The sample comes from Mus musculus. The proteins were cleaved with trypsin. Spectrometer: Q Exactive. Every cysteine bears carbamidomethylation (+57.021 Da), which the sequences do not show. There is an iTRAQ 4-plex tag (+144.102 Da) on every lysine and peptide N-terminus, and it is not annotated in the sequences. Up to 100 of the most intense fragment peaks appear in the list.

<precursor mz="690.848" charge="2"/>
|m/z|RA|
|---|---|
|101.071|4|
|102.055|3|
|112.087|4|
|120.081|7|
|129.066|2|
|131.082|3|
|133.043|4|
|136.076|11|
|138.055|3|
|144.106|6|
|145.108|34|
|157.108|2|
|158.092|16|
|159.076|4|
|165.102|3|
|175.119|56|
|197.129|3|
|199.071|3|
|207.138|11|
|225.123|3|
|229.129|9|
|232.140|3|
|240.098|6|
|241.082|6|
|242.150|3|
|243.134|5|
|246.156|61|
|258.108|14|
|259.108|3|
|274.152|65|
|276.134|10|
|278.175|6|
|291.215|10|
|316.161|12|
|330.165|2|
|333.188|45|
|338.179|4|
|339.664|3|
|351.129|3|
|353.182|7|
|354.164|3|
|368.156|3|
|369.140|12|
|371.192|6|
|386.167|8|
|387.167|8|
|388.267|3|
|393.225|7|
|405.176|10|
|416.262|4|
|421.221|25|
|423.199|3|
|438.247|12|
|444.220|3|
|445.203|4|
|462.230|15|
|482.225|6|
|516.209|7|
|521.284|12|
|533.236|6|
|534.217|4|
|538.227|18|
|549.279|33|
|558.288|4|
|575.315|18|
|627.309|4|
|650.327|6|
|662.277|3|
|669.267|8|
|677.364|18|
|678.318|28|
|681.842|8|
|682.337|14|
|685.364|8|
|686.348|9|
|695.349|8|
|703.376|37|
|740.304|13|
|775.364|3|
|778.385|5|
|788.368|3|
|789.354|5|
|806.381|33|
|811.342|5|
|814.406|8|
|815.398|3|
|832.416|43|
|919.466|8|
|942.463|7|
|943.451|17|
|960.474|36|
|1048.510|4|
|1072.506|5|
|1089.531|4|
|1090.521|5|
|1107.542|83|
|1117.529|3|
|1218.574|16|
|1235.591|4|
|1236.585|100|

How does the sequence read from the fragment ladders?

At charge 2+, a precursor m/z of 690.848 gives a neutral mass of 1379.681 Da.

y ladder, starting at 19.018 for water plus a proton, read from the C-terminus:
y1 175.119: +156.101 = R
y2 246.156: +71.037 = A
y3 333.188: +87.032 = S
y4 462.230: +129.042 = E
y5 575.315: +113.085 = L/I
y6 703.376: +128.061 = Q
y7 832.416: +129.040 = E
y8 960.474: +128.058 = Q
y9 1107.542: +147.068 = F
Last y -> MH+ (whole peptide): 273.15 = E with the terminal +144.10

b ladder, read from the N-terminal end, beginning with a proton (1.007):
b1 274.152: +273.145 = E with the terminal +144.10
b2 421.221: +147.069 = F
b3 549.279: +128.058 = Q
b4 678.318: +129.039 = E
b5 806.381: +128.063 = Q
b6 919.466: +113.085 = L/I
b7 1048.510: +129.044 = E
What remains between the final b ion and the whole peptide (MH+, less water)? 314.17 = residues not identified by this step

EFQEQLESAR, calculated mass 1379.680 Da, is the peptide that was matched. These steps cannot tell L from I.

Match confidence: 99%
Assignments: 1107.54 = y9, 274.15 = b1, 246.16 = y2, 175.12 = y1, 333.19 = y3, 832.42 = y7, 703.38 = y6, 960.47 = y8, 145.11 = intact tag, 806.38 = b5, 549.28 = b3, 678.32 = b4, 421.22 = b2, 575.32 = y5, 943.45 = y8-NH3, 158.09 = y1-NH3, 462.23 = y4, 258.11 = internal QE, 682.34 = precursor-NH3++, 316.16 = y3-NH3, 521.28 = a3, 405.18 = internal FQE, 276.13 = internal FQ, 686.35 = y6-NH3, 229.13 = y2-NH3, 681.84 = precursor-H2O++, 814.41 = y7-H2O, 685.36 = y6-H2O, 387.17 = internal FQE-H2O, 919.47 = b6, 386.17 = internal QEQ, 393.23 = a2, 120.08 = imm F, 353.18 = internal EQL-H2O, 942.46 = y8-H2O, 650.33 = a4, 240.10 = internal QE-H2O, 371.19 = internal EQL, 533.24 = internal FQEQ, 243.13 = internal LE, 778.39 = a5, 789.35 = b5-NH3, 1090.52 = y9-NH3, 159.08 = internal SA, 445.20 = y4-NH3, 101.07 = imm Q, 1089.53 = y9-H2O, 558.29 = y5-NH3, 1048.51 = b7, 112.09 = imm R-NH3, 102.06 = imm E, 1117.53 = b8-H2O, 788.37 = b5-H2O, 368.16 = internal QEQ-H2O, 242.15 = internal QL, 225.12 = internal LE-H2O, 131.08 = internal SA-CO, 444.22 = y4-H2O, 157.11 = y1-H2O, 330.17 = internal LES